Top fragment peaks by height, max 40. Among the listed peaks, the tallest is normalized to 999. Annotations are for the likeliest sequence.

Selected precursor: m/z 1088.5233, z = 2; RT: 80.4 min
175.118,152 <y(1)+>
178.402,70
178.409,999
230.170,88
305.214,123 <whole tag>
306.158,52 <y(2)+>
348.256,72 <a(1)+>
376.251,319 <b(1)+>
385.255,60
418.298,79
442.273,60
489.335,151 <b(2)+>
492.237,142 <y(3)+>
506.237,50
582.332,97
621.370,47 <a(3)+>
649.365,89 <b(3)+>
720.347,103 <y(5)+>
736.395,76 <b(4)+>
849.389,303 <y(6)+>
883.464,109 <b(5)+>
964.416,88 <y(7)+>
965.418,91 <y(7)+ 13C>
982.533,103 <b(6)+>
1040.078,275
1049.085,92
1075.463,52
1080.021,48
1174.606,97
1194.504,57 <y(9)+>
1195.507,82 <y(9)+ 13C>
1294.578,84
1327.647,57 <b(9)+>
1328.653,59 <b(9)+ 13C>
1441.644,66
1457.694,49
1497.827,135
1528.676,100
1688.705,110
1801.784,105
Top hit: [TMTpro]-ALC[Carbamidomethyl]SFVTEDEVEWMR (confidence 99%)
Mods: a TMTpro tag on the N-terminus and carbamidomethylation on C3
Monoisotopic mass: 2175.0301 Da
Mass error: +0.9 ppm
Matched intensity: 46%
Bonds covered: 12 of 14
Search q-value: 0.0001
Protein match: Small ribosomal subunit protein uS9m (MRPS9, P82933)
Measured neutral mass: 2175.032 Da
Order not shown by the fragments: T7-E8, V11-E12

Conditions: The analysed material came from Homo sapiens. The study tests whether degrading MDM2 (KTX-049, KT-253) activates p53 more potently than inhibiting it (DS-3032) in Merkel cell carcinoma. In this dataset, virus-positive MCC cell lines MKL-1 and WaGa were treated in triplicate with DMSO, KTX-049 or DS-3032 for 1 or 24 h. Their proteomes were profiled by TMT multiplexing, with each run being one fraction of a cell-line plex. enzyme=trypsin. Acquisition details: instrument Orbitrap Fusion Lumos, fragmentation HCD.